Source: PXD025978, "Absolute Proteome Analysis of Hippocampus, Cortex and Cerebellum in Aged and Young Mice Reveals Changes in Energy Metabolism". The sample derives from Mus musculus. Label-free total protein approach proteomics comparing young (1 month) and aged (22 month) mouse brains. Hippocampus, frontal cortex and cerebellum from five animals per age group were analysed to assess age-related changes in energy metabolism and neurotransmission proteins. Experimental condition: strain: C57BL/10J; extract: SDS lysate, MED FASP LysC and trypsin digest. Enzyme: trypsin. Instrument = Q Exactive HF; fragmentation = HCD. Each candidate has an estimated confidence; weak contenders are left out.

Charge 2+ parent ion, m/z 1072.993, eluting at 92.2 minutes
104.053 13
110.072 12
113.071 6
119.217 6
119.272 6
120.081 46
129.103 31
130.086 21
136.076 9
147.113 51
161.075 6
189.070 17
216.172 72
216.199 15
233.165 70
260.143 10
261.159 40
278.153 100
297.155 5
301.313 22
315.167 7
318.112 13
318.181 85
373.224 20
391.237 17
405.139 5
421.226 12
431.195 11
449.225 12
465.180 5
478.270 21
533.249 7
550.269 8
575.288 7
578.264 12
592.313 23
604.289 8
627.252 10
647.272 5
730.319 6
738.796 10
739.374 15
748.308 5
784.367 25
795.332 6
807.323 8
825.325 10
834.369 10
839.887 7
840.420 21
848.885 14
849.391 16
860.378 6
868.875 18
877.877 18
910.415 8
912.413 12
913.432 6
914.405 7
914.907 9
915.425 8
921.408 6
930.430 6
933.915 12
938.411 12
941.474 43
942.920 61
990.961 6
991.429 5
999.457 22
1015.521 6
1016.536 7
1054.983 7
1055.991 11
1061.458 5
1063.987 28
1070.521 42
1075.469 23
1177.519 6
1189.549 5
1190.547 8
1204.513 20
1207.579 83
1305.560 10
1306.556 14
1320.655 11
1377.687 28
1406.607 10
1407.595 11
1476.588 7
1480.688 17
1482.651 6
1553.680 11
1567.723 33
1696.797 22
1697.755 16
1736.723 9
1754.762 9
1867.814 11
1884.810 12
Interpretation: FLGMESCGIHETTFNSIMK - near certain
Mods: none
Molecular formula: C93H145N23O29S3
Bonds covered: 18 of 18
Measured neutral mass: 2143.971 Da
Cleavage: one end was not made by the enzyme
Residues whose order the peaks leave open: none
Fragment annotation: 104.053 [M immonium] | 110.072 [H immonium] | 120.081 [F immonium] | 129.103 [y1-H2O] | 130.086 [y1-NH3] | 147.113 [y1] | 161.075 [int GM-CO] | 189.070 [int GM] | 233.165 [a2] | 260.143 [y2-H2O] | 261.159 [b2] | 278.153 [y2] | 297.155 [int NSI-H2O] | 315.167 [int NSI] | 318.112 [int GME] | 318.181 [b3] | 373.224 [y3-H2O] | 391.237 [y3] | 421.226 [a4] | 431.195 [int LGME] | 449.225 [b4] | 478.270 [y4] | 550.269 [a5] | 575.288 [y5-NH3] | 578.264 [b5] | 592.313 [y5] | 604.289 [y10²⁺] | 739.374 [y6] | 784.367 [y14²⁺] | 807.323 [b8-H2O] | 825.325 [b8] | 834.369 [b15²⁺] | 839.887 [y15-H2O²⁺] | 840.420 [y7] | 848.885 [y15²⁺] | 849.391 [y15²⁺+i] | 868.875 [b16-H2O²⁺] | 877.877 [b16²⁺] | 910.415 [a9] | 914.405 [y16²⁺] | 914.907 [y16²⁺+i] | 933.915 [y17-H2O²⁺] | 938.411 [b9] | 941.474 [y8] | 942.920 [y17²⁺] | 991.429 [b18-NH3²⁺] | 999.457 [y18²⁺] | 1063.987 [prec-H2O²⁺] | 1070.521 [y9] | 1075.469 [b10] | 1189.549 [y10-H2O] | 1190.547 [y10-NH3] | 1204.513 [b11] | 1207.579 [y10] | 1305.560 [b12] | 1306.556 [b12+i] | 1320.655 [y11] | 1377.687 [y12] | 1406.607 [b13] | 1480.688 [y13] | 1553.680 [b14] | 1567.723 [y14] | 1736.723 [b16-H2O] | 1754.762 [b16] | 1867.814 [b17] | 1884.810 [y17]